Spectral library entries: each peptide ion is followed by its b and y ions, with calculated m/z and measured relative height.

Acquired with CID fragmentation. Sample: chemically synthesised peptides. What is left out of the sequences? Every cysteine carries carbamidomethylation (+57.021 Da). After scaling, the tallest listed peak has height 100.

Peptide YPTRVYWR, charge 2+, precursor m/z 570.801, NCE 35
175.119	35	y(1)
261.123	11	b(2)
309.174	3	b(5)++
312.169	1	y(4)++
361.198	20	y(2)
362.171	7	b(3)
390.706	15	b(6)++
440.743	13	y(6)++
483.745	10	b(7)++
489.269	39	y(7)++
518.272	39	b(4)
524.262	41	y(3)
617.341	20	b(5)
623.330	72	y(4)
779.431	4	y(5)
780.404	58	b(6)
880.479	4	y(6)
966.483	100	b(7)
977.532	3	y(7)

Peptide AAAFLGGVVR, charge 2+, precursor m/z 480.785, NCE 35
143.081	3	b(2)
175.119	6	y(1)
214.119	14	b(3)
274.187	11	y(2)
361.187	27	b(4)
373.256	4	y(3)
374.229	4	y(7)++
409.748	27	y(8)++
430.277	27	y(4)
445.266	3	y(9)++
474.271	50	b(5)
487.299	100	y(5)
531.293	18	b(6)
588.314	3	b(7)
600.383	55	y(6)
687.382	8	b(8)
747.451	21	y(7)
786.451	7	b(9)
818.488	18	y(8)

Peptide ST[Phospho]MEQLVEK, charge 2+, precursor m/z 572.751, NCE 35
244.658	20	y(4)++
269.053	20	b(2)
276.155	70	y(2)
308.687	5	y(5)++
373.208	20	y(6)++
375.224	54	y(3)
400.094	31	b(3)
438.728	49	y(7)++
488.308	59	y(4)
529.136	100	b(4)
616.366	62	y(5)
657.195	20	b(5)
745.409	93	y(6)
770.279	18	b(6)
869.347	31	b(7)
876.450	62	y(7)
998.390	28	b(8)

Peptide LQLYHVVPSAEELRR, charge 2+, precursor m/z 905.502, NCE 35
355.234	13	b(3)
427.250	3	b(7)++
444.304	14	y(3)
479.259	4	y(8)++
518.297	5	b(4)
528.793	5	y(9)++
573.347	17	y(4)
578.328	3	y(10)++
619.332	2	b(11)++
646.857	36	y(11)++
655.356	36	b(5)
683.854	2	b(12)++
702.389	9	y(5)
728.389	32	y(12)++
740.396	10	b(13)++
754.425	100	b(6)
773.426	6	y(6)
784.931	31	y(13)++
818.446	19	b(14)++
848.960	4	y(14)++
853.493	88	b(7)
860.458	10	y(7)
950.546	3	b(8)
957.511	79	y(8)
1037.578	2	b(9)
1056.580	40	y(9)
1108.615	5	b(10)
1155.648	23	y(10)
1237.658	20	b(11)
1292.707	15	y(11)
1366.700	18	b(12)
1455.770	3	y(12)
1479.784	4	b(13)
1568.854	2	y(13)
1635.885	63	b(14)

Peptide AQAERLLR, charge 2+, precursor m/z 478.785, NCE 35
175.119	43	y(1)
200.103	22	b(2)
271.140	12	b(3)
279.198	66	y(4)++
288.203	10	y(2)
343.719	3	y(5)++
379.238	10	y(6)++
391.730	2	b(7)++
400.183	3	b(4)
401.287	18	y(3)
443.267	9	y(7)++
556.284	14	b(5)
557.388	13	y(4)
669.368	36	b(6)
686.431	2	y(5)
757.468	8	y(6)
782.452	100	b(7)

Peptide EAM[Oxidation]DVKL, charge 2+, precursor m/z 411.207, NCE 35
132.102	7	y(1)
201.087	2	b(2)
260.197	100	y(2)
311.167	6	y(5)++
345.660	3	b(6)++
346.686	2	y(6)++
348.122	2	b(3)
359.265	11	y(3)
463.149	4	b(4)
474.292	16	y(4)
562.218	3	b(5)
621.328	2	y(5)
690.313	2	b(6)

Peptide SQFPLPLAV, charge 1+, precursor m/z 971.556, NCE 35
363.166	3	b(3)
399.260	51	y(4)
460.219	2	b(4)
512.344	2	y(5)
573.303	29	b(5)
609.397	96	y(6)
670.356	2	b(6)
756.465	42	y(7)
783.440	74	b(7)
854.477	100	b(8)